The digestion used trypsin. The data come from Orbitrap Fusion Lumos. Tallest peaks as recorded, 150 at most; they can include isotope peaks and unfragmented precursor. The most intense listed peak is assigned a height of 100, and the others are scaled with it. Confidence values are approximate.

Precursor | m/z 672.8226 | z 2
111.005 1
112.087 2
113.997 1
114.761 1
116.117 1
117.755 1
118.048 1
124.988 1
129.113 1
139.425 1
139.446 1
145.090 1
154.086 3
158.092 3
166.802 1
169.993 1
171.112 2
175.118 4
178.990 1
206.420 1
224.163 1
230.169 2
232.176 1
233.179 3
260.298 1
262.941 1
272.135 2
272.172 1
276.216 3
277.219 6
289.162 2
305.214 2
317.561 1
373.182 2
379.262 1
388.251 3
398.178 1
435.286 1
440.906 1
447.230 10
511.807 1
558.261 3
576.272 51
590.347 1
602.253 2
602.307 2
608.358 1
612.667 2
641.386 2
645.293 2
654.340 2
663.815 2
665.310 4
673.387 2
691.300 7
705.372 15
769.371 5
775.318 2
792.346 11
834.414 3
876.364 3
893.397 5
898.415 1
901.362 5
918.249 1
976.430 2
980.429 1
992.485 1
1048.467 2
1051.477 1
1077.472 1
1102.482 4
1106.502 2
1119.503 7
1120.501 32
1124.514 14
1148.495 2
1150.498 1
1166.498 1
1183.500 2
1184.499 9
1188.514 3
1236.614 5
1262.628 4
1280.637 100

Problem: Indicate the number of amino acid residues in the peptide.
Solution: The peptide is 10 residues long.

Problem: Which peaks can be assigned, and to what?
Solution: 112.087 R-17 immonium, 129.113 R immonium, 158.092 y1-17, 175.118 y1, 272.135 y3-17, 289.162 y3, 305.214 cleaved tag, 373.182 y4-17, 447.230 y5, 558.261 y6-18, 576.272 y6, 590.347 b3-64, 654.340 b3, 663.815 prec-18^2+, 691.300 y7, 705.372 b4-64, 769.371 b4, 775.318 y8-17, 792.346 y8, 834.414 b5-64, 876.364 y9-17, 893.397 y9, 898.415 b5, 992.485 b7-64

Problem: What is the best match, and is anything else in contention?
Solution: [TMTpro]-M[Oxidation]TTDEGTGGR, 0.99

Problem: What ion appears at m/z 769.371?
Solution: The ion observed at m/z 769.371 is b4. It represents the first 4 residues (MTTD), charge 1+.